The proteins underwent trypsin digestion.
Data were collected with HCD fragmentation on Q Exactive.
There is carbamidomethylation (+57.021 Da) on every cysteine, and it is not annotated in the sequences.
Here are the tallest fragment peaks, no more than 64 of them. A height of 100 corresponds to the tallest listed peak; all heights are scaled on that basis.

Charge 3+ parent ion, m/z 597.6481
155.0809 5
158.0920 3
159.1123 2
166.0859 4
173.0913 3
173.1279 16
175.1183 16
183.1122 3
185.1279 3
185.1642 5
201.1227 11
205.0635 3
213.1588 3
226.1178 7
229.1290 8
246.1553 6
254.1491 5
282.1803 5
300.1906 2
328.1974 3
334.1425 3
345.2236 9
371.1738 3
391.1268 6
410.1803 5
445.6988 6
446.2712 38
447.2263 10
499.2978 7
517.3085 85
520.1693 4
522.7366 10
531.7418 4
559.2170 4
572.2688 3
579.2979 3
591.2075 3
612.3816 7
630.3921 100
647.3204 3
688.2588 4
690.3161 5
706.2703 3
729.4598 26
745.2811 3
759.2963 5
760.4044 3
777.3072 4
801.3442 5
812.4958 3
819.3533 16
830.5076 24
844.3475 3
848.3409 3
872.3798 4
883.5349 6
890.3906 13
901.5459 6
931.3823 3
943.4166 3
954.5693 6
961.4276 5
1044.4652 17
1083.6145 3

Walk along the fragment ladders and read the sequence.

Precursor m/z = 597.6481, charge = 3+, neutral mass = 1789.922 Da.

y series, C-terminal residue first, counted from water plus a proton (19.018):
y1 175.1183: +156.1005 = R
y2 246.1553: +71.0370 = A
y3 345.2236: +99.0683 = V
y4 446.2712: +101.0476 = T
y5 517.3085: +71.0373 = A
y6 630.3921: +113.0836 = L/I
y7 729.4598: +99.0677 = V
y8 830.5076: +101.0478 = T
y9 901.5459: +71.0383 = A
Delta (MH+ - last y): 889.38 = an unresolved gap

b fragments, read from the N-terminus, starting with one proton (1.007):
b2 201.1227: +200.1154 = a gap (could be L/I + S, or T + V, in either order)
b3 300.1906: +99.0679 = V
b4 447.2263: +147.0357 = M(+15.99)
b? 690.3161: +243.0898 = a gap (could be D + Q, or E + N, or G + W, in either order)
b? 819.3533: +129.0372 = tentatively E
b? 890.3906: +71.0373 = A
b? 961.4276: +71.0370 = A

So far the sequence reads (200.1154 Da)VM[+15.9949](243.0898 Da)(129.0372 Da)AATVLATVAR, with masses in place of the unread parts. L is written for L/I.

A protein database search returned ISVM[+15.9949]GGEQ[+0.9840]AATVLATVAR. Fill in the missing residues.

200.1154 Da is IS, whose residues add up to 200.116.
243.0898 Da is GGE, whose residues add up to 243.086.
129.0372 Da is Q[+0.9840], whose residues add up to 129.043.
The whole peptide comes to 1789.924 Da, against 1789.922 measured.

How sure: 98%
Matched peaks: 155.0809 = AT-H2O internal, 158.0920 = y1-NH3, 173.0913 = AT internal, 173.1279 = a2, 175.1183 = y1, 183.1122 = b2-H2O, 185.1279 = LA internal, 185.1642 = VL-CO internal, 201.1227 = b2, 205.0635 = M[+15.9949]G internal, 213.1588 = VL internal, 229.1290 = y2-NH3, 246.1553 = y2, 282.1803 = b3-H2O, 300.1906 = b3, 328.1974 = y3-NH3, 334.1425 = SVM[+15.9949] internal, 345.2236 = y3, 391.1268 = M[+15.9949]GGE internal, 446.2712 = y4, 447.2263 = b4, 499.2978 = y5-H2O, 517.3085 = y5, 612.3816 = y6-H2O, 630.3921 = y6, 690.3161 = b7, 729.4598 = y7, 801.3442 = b8-H2O, 812.4958 = y8-H2O, 819.3533 = b8, 830.5076 = y8, 872.3798 = b9-H2O, 883.5349 = y9-H2O, 890.3906 = b9, 901.5459 = y9, 943.4166 = b10-H2O, 954.5693 = y10-H2O, 961.4276 = b10, 1044.4652 = b11-H2O, 1083.6145 = y11-H2O